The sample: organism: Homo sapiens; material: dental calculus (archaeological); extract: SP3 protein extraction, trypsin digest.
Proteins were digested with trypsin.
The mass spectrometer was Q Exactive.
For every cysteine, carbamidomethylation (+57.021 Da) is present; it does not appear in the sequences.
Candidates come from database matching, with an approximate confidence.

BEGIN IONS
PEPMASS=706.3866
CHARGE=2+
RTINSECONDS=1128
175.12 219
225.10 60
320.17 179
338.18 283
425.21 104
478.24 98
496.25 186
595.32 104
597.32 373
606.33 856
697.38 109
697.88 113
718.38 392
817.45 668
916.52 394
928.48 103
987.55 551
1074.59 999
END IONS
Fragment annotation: 175.12: y1 +R | 718.38: y7 | 817.45: y8 +V | 916.52: y9 +V | 987.55: y10 +A | 1074.59: y11 +S | 606.33: y12²⁺ +H | 338.18: b3 +VTH | 425.21: b4 +S | 496.25: b5 +A | 595.32: b6 +V | 597.32: y12-H2O²⁺ | 320.17: b3-H2O | 478.24: b5-H2O | 697.38: prec-H2O²⁺ | 225.10: int(HS) | 697.88: prec-H2O²⁺+i
Candidate peptides: {"VTHSAVVNATSVAR": 0.99}
Molecular formula: C59H102N20O20
Error: +0.5 ppm
Share of listed intensity explained: 98%
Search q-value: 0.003
Residues whose order the peaks leave open: V1-T2, N8-A13